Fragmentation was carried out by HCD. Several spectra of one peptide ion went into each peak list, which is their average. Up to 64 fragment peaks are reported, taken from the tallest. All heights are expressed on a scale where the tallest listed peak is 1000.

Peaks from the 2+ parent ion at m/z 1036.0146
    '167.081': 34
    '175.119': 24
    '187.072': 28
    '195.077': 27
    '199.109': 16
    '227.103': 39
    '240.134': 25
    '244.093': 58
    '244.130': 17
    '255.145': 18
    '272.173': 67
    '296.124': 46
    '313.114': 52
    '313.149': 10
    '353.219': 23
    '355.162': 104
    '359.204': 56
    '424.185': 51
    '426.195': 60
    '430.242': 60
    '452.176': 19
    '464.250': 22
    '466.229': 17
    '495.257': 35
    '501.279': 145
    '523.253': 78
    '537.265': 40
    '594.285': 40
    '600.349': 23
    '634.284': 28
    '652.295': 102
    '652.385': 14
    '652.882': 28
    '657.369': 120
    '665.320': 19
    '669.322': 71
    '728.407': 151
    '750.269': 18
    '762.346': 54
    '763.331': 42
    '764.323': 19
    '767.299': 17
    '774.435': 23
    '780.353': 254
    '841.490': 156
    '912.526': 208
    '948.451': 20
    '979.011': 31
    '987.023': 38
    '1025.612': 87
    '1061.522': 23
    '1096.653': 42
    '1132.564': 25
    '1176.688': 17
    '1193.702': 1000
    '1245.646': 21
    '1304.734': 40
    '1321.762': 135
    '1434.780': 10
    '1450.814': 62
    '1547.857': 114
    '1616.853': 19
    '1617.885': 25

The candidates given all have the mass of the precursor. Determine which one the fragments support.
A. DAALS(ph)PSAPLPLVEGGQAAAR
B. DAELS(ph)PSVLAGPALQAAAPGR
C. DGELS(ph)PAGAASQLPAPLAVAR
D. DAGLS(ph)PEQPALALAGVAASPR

Candidate D, DAGLS(ph)PEQPALALAGVAASPR. Count of matched b and y ions: 2 for A, 2 for B, 4 for C and 20 for D.

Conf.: almost certain
Annotated peaks:
175.119,y1
272.173,y2
359.204,y3
430.242,y4
501.279,y5
600.349,y6
657.369,y7
728.407,y8
841.490,y9
912.526,y10
1025.612,y11
1096.653,y12
1193.702,y13
1321.762,y14
1450.814,y15
1547.857,y16
774.435,y16(2+)
187.072,b2
244.093,b3
750.269,b7
255.145,y2-17
1304.734,y14-17
652.385,y14-18(2+)
426.195,b5-98
523.253,b6-98
652.295,b7-98
780.353,b8-98
948.451,b10-98
1061.522,b11-98
1132.564,b12-98
1245.646,b13-98
987.023,p-98(2+)
199.109,internal PE-28
227.103,internal PE
353.219,internal PALA
355.162,internal PEQ